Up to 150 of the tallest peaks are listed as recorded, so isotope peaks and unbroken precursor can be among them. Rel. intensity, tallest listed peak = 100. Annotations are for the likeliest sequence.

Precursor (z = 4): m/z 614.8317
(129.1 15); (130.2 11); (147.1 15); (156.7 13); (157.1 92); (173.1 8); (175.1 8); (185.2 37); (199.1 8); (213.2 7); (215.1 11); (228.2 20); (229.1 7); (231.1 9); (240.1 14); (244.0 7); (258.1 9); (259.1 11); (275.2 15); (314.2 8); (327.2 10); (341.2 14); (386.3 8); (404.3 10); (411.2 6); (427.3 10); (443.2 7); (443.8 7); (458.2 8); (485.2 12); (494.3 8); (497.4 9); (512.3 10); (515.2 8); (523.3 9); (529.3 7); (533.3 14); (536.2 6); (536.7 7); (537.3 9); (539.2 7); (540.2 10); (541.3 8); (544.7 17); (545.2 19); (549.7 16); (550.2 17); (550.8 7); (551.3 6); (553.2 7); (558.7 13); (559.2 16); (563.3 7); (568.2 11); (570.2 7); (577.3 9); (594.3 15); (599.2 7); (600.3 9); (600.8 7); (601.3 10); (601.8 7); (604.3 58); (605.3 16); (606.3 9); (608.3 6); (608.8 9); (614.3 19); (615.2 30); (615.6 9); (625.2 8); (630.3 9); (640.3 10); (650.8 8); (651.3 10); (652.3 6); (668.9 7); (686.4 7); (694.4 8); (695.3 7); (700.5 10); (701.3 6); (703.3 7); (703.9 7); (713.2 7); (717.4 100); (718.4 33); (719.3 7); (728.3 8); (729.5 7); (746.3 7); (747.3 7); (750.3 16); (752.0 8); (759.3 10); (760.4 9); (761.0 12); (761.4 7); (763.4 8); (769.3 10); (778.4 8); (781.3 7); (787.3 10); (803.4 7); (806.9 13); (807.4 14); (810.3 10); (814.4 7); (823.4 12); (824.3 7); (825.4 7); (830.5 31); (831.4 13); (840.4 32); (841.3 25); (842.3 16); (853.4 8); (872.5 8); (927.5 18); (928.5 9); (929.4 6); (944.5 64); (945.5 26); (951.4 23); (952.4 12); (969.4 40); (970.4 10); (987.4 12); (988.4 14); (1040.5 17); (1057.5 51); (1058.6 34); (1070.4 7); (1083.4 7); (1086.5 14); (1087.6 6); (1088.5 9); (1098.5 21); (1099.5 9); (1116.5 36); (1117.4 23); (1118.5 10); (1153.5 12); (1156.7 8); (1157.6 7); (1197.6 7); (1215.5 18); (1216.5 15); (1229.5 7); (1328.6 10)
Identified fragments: y1+ +K = 147.1, y2+ +K = 275.2, y3+ +E = 404.3, y4+ +E = 533.3, y5+ +A = 604.3, y6+ +L = 717.4, y7+ +I = 830.5, y8+ +N = 944.5, y9+ +L = 1057.5, y10+ +V = 1156.7, b2+ +AL = 185.2, b3+ +E = 314.2, b8+ = 853.4, b8++ = 427.3, b11+ +GDQ = 1153.5, b11++ = 577.3, b12++ +F = 650.8, b13++ +V = 700.5, y1-H2O+ = 129.1, y3-H2O+ = 386.3, y4-H2O+ = 515.2, y9-NH3+ = 1040.5, a2+ = 157.1, y8-NH3+ or b17++ = 927.5, y5+ isotope = 605.3, y6+ isotope = 718.4, y7+ isotope = 831.4, y8+ isotope = 945.5, y9+ isotope = 1058.6, y10+ isotope = 1157.6
Candidate sequences:
1. ALESLTHTGDQFVLNILAEEKK: almost certain, 99%
Calculated monoisotopic mass: 2455.2959 Da
Intensity explained: 37%
Backbone bonds with an ion: 14 of 21
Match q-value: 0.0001
Protein's organism: Trichodesmium erythraeum

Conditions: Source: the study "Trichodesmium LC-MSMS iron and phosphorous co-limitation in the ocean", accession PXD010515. The sample under study is from Trichodesmium erythraeum IMS101. Conditions of this sample: strain: IMS101. The digest was prepared with trypsin. The instrument in this experiment was Orbitrap Fusion. Fragment m/z values are accurate only to about 0.5.